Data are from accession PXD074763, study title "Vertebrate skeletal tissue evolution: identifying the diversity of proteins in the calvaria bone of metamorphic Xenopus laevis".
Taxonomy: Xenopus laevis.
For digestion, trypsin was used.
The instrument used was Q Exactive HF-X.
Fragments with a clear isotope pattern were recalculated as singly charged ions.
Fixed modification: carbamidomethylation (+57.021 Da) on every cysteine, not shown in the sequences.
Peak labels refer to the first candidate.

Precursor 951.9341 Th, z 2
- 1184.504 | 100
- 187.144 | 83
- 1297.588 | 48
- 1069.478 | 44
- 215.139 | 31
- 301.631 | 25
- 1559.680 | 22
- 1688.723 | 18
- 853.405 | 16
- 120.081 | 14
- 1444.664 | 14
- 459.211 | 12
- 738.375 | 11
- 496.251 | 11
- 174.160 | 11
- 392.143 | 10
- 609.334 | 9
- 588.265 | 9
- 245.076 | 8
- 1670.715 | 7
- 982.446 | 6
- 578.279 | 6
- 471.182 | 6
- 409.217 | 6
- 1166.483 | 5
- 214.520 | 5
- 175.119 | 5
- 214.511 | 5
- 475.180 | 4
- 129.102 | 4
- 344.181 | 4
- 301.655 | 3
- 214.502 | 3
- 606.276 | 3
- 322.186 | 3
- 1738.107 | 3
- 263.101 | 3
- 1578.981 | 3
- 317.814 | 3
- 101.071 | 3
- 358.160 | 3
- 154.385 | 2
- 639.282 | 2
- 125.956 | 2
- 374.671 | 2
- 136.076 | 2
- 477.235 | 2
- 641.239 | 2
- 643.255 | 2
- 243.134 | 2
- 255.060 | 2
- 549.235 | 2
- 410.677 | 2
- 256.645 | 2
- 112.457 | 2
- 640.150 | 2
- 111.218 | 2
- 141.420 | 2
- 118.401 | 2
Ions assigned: y1+ +R = 175.12 | y2+ +F = 322.19 | y3+ +S = 409.22 | y4+ +S = 496.25 | y5+ +L = 609.33 | y6+ +E = 738.38 | y7+ +D = 853.41 | y8+ +E = 982.45 | y9+ +S = 1069.48 | y10+ +D = 1184.50 | y11+ +I = 1297.59 | y12+ +F = 1444.66 | y13+ +D = 1559.68 | y14+ +E = 1688.72 | b2+ +TI = 215.14 | b3+ +E = 344.18 | b4+ +D = 459.21 | b5+ +F = 606.28 | y10-H2O+ = 1166.48 | y14-H2O+ = 1670.72 | b5-H2O+ = 588.27 | a2+ = 187.14 | a5+ = 578.28 | internal IE = 243.13 | internal ED = 245.08 | internal DF = 263.10 | internal IED = 358.16 | internal EDF = 392.14 | F immonium = 120.08
Matches:
1. TIEDFIDSEDELSSFR, 0.99
Modifications: none
Chemical formula: C82H123N19O33
Calculated monoisotopic mass: 1901.8531 Da
Mass error: +0.3 ppm
Intensity explained: 82%
Bonds covered: 14 of 15
Termini: one end was not made by the enzyme
Order not shown by the fragments: T1-I2